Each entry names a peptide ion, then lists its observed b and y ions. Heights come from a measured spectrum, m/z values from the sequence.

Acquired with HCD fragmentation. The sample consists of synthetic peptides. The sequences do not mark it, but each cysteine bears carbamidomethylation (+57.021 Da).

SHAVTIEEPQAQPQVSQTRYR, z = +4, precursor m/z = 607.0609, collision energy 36
175.119: 9 y1
225.098: 19 b2
296.135: 29 b3
338.182: 2 y2
378.872: 1 y9^3
395.204: 14 b4
455.249: 5 y7^2
496.251: 19 b5
519.278: 3 y8^2
520.274: 18 y13^3
567.804: 100 y9^2
609.336: 13 b6
631.834: 17 y10^2
667.352: 69 y11^2
731.381: 33 y12^2
738.378: 19 b7
779.908: 82 y13^2
810.422: 2 y6
844.429: 6 y14^2
867.421: 16 b8
908.950: 2 y15^2
1134.601: 6 y9

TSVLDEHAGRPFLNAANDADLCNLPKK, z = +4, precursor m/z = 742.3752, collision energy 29
147.113: 29 y1
189.087: 46 b2
275.208: 10 y2
288.155: 25 b3
300.197: 4 y5^2
372.261: 100 y3
380.213: 16 y6^2
401.239: 5 b4
436.755: 38 y7^2
485.345: 19 y4
494.268: 20 y8^2
513.263: 10 b14^3
516.266: 8 b5
529.787: 16 y9^2
533.767: 13 b10^2
536.943: 7 b15^3
599.388: 29 y5
636.978: 20 b18^3
644.322: 12 y11^2
645.309: 9 b6
679.840: 43 y12^2
699.000: 7 b20^3
705.365: 14 y19^3
712.370: 14 b13^2
715.359: 8 y13^2
736.694: 25 b21^3
759.418: 88 y6
769.392: 48 b14^2
772.380: 6 y14^2
774.731: 24 y21^3
782.368: 10 b7
804.910: 53 b15^2
817.745: 10 y22^3
840.429: 57 b16^2
853.405: 10 b8
856.087: 45 y23^3
872.502: 39 y7
893.782: 54 y24^3
897.450: 30 b17^2
926.805: 27 y25^3
954.964: 66 b18^2
987.529: 57 y8
990.482: 15 b19^2
1047.996: 79 b20^2
1057.544: 10 y19^2
1058.566: 23 y9
1066.528: 9 b10
1104.538: 15 b21^2
1173.593: 8 y10
1241.574: 9 b23^2
1287.636: 15 y11

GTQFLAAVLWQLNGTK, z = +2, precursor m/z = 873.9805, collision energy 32
147.113: 6 y1
159.076: 5 b2
248.160: 3 y2
287.135: 31 b3
305.182: 12 y3
419.225: 33 y4
434.203: 24 b4
532.309: 37 y5
547.287: 10 b5
618.325: 10 b6
660.367: 31 y6
689.362: 13 b7
788.430: 10 b8
846.447: 77 y7
901.514: 4 b9
959.531: 76 y8
1058.599: 55 y9
1087.594: 2 b10
1129.636: 73 y10
1200.674: 100 y11
1313.758: 36 y12
1442.779: 1 b13
1460.826: 18 y13

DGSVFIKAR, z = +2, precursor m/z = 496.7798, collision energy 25
173.056: 6 b2
175.119: 6 y1
246.156: 11 y2
260.088: 34 b3
317.705: 16 y5^2
359.156: 11 b4
367.240: 27 y6^2
374.251: 26 y3
410.756: 27 y7^2
439.266: 77 y8^2
487.335: 42 y4
506.225: 11 b5
619.309: 3 b6
634.404: 100 y5
733.472: 15 y6
818.441: 3 b8
820.504: 4 y7
877.525: 1 y8